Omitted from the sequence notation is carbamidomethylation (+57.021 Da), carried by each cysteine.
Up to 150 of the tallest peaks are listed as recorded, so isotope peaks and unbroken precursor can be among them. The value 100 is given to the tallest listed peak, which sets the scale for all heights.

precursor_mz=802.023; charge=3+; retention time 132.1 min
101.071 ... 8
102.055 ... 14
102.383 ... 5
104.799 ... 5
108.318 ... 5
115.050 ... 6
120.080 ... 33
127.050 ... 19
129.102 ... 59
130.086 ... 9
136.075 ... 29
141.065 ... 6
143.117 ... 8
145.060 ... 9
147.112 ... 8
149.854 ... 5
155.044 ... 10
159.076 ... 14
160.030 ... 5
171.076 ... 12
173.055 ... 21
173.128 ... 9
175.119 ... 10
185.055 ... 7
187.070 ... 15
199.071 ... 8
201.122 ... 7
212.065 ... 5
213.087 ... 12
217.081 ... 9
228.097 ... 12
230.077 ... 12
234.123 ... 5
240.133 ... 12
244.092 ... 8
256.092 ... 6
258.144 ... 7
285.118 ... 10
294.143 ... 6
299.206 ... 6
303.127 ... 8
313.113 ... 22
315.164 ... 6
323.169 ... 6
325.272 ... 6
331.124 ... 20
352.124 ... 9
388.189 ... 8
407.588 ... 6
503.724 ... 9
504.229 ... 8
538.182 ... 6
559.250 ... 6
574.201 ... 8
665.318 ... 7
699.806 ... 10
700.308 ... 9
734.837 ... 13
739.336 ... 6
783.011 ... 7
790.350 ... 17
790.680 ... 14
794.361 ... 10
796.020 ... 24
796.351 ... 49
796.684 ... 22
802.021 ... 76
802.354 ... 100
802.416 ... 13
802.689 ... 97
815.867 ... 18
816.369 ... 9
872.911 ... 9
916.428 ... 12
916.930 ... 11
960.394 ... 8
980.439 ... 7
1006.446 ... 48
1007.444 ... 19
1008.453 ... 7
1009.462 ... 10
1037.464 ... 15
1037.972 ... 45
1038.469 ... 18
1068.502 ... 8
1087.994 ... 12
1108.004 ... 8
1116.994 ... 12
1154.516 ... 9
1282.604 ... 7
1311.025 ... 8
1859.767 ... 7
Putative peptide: GN(+0.98)GTGGESIYGEKFPDENFQEK
Reliability: strong, 85%
Modified residues: deamidation on N2; Theoretical neutral mass: 2403.0503 Da; Explained intensity: 70%; Backbone bonds with an ion: 11 of 21; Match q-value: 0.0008; From protein: Peptidyl-prolyl cis-trans isomerase (Bm1_55850, A0A0J9XUF2); Position in protein: 77-98; Protein's organism: Brugia malayi
Peaks accounted for: imm Q (101.071) | imm E (102.055) | internal GG (115.050) | imm F (120.080) | y1-H2O+ (129.102) | y1-NH3+ (130.086) | imm Y (136.075) | internal GT-H2O (141.065) | a2+ (145.060) | y1+ (147.112) | b2-H2O+ (155.044) | internal GT (159.076) | b2+ (173.055) | internal SI-CO (173.128) | internal GE (187.070) | internal ES-H2O (199.071) | internal SI (201.122) | b3-H2O+ (212.065) | internal PD (213.087) | internal ES (217.081) | b3+ (230.077) | internal EN (244.092) | y2-H2O+ (258.144) | a4+ (303.127) | b4-H2O+ (313.113) | internal GEK (315.164) | b4+ (331.124) | y8++ (503.724) | y8++ isotope (504.229) | b7+ (574.201) | y5+ (665.318) | b14++ (699.806) | b14++ isotope (700.308) | b15-H2O++ (739.336) | y21+++ (783.011) | y6+ (794.361) | prec-H2O+++ (796.020) | prec-NH3+++ (796.351) | prec-NH3+++ isotope (796.684) | prec+++ (802.021) | prec+++ isotope (802.354) | prec+++ 2nd isotope (802.689) | y13++ (815.867) | y13++ isotope (816.369) | y16++ (980.439) | y8+ (1006.446) | y8+ isotope (1007.444) | y8+ 2nd isotope (1008.453) | y18++ (1037.464) | y19++ (1087.994) | y20-NH3++ (1108.004)

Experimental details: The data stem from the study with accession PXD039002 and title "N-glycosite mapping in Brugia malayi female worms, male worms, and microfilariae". Species of origin: Brugia malayi. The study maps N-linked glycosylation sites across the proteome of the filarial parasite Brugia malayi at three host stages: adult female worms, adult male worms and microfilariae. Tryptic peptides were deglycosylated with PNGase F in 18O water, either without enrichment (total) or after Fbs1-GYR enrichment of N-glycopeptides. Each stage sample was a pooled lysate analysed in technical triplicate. Sample conditions: material: whole worms; time: adult male; treatment: PNGase F deglycosylation in 18O water; extract: total tryptic peptides (no enrichment). Protease used: trypsin. Instrument = Q Exactive.